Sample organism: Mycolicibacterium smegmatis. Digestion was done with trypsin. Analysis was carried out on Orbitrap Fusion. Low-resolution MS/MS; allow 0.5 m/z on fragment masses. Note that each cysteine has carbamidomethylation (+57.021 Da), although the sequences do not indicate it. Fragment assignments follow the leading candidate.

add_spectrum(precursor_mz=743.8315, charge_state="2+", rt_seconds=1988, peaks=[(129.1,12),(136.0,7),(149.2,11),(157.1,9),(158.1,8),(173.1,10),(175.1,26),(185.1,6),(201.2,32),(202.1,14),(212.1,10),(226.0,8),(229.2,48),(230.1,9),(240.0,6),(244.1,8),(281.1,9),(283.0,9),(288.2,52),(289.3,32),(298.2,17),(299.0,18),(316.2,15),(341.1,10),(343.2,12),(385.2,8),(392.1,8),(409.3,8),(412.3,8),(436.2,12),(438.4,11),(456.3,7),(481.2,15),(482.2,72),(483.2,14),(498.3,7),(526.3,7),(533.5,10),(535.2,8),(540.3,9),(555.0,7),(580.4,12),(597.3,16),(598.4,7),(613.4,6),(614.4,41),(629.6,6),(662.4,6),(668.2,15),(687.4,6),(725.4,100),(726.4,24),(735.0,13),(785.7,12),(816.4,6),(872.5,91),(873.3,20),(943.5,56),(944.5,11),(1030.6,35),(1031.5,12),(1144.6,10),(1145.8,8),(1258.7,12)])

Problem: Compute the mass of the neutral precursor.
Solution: Computed: 1485.648 Da. Method: (m/z − 1.00728) × 2.

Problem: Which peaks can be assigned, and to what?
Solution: 175.1 y1 +R, 482.2 y4 +GYS, 725.4 y7 +GAD, 872.5 y8 +F, 943.5 y9 +A, 1030.6 y10 +S, 1144.6 y11 +N, 1258.7 y12 +N, 229.2 b2 +VE, 343.2 b3 +N, 157.1 y1-H2O, 244.1 y2-H2O, 212.1 b2-NH3, 526.3 b5-H2O, 201.2 a2, 597.3 y5 or b6-H2O, 735.0 precursor-H2O++, 136.0 imm Y, 483.2 y4 isotope, 726.4 y7 isotope, 873.3 y8 isotope, 944.5 y9 isotope, 1031.5 y10 isotope

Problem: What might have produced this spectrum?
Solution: VENNSAFGADGYSR (99%)

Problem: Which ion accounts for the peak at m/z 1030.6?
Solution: You are looking at y10 at m/z 1030.6, which corresponds to the last 10 residues (SAFGADGYSR), charge 1+.

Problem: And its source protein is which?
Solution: acetolactate synthase (MSMEG_4460, A0R0P5), residues 49 to 62.

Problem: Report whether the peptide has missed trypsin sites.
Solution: None present.

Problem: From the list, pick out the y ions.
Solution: y1, y4, y7, y8, y9, y10, y11 and y12.